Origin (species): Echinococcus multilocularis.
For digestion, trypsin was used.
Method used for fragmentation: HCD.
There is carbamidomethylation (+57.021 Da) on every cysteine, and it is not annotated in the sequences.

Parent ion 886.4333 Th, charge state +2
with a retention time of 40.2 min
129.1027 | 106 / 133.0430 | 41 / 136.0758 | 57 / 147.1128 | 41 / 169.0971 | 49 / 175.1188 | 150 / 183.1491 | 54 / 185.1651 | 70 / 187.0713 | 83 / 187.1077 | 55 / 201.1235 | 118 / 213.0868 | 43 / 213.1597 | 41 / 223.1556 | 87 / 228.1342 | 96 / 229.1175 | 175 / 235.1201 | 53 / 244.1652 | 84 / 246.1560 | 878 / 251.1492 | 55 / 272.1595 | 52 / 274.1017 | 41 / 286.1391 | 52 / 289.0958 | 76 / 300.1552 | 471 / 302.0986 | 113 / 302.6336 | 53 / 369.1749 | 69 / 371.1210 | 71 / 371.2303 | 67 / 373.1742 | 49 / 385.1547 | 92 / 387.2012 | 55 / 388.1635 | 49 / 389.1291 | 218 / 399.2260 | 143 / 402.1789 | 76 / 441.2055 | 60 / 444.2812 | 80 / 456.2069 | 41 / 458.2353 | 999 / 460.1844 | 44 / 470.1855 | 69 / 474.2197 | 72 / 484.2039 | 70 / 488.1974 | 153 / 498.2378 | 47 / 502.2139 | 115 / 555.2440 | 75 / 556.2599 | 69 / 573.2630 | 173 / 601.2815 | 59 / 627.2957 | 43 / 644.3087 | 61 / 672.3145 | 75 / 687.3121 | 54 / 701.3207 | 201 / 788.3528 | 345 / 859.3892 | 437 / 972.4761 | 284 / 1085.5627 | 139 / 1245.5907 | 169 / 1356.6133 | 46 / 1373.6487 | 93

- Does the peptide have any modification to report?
  No modifications to list.

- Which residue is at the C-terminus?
  R, arginine.

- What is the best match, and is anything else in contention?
  ADIVQCLLASGADPDAR (confidence 0.99)

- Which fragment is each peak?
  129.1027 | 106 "?" / 133.0430 | 41 "imm C(cam)" / 136.0758 | 57 "?" / 147.1128 | 41 "?" / 169.0971 | 49 "?" / 175.1188 | 150 "y1" / 183.1491 | 54 "?" / 185.1651 | 70 "IV-28 internal" / 187.0713 | 83 "b2" / 187.1077 | 55 "?" / 201.1235 | 118 "DI-28 internal" / 213.0868 | 43 "DP internal" / 213.1597 | 41 "IV internal" / 223.1556 | 87 "?" / 228.1342 | 96 "VQ internal" / 229.1175 | 175 "DI internal" / 235.1201 | 53 "?" / 244.1652 | 84 "?" / 246.1560 | 878 "y2" / 251.1492 | 55 "?" / 272.1595 | 52 "a3" / 274.1017 | 41 "?" / 286.1391 | 52 "?" / 289.0958 | 76 "QC internal" / 300.1552 | 471 "b3" / 302.0986 | 113 "?" / 302.6336 | 53 "?" / 369.1749 | 69 "?" / 371.1210 | 71 "?" / 371.2303 | 67 "a4" / 373.1742 | 49 "?" / 385.1547 | 92 "?" / 387.2012 | 55 "?" / 388.1635 | 49 "VQC internal" / 389.1291 | 218 "?" / 399.2260 | 143 "b4" / 402.1789 | 76 "QCL internal" / 441.2055 | 60 "y4-17" / 444.2812 | 80 "?" / 456.2069 | 41 "?" / 458.2353 | 999 "y4" / 460.1844 | 44 "?" / 470.1855 | 69 "?" / 474.2197 | 72 "?" / 484.2039 | 70 "?" / 488.1974 | 153 "?" / 498.2378 | 47 "?" / 502.2139 | 115 "?" / 555.2440 | 75 "?" / 556.2599 | 69 "?" / 573.2630 | 173 "y5" / 601.2815 | 59 "?" / 627.2957 | 43 "?" / 644.3087 | 61 "?" / 672.3145 | 75 "?" / 687.3121 | 54 "b6" / 701.3207 | 201 "y7" / 788.3528 | 345 "y8" / 859.3892 | 437 "y9" / 972.4761 | 284 "y10" / 1085.5627 | 139 "y11" / 1245.5907 | 169 "y12" / 1356.6133 | 46 "y13-17" / 1373.6487 | 93 "y13"

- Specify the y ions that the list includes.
  y1, y2, y4, y5, y7, y8, y9, y10, y11, y12 and y13.

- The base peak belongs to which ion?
  Assignment for m/z 458.2353: y4, i.e. the last 4 residues (PDAR), charge 1+.

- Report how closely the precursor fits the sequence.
  theoretical_mz=886.4358; error=-2.8 ppm.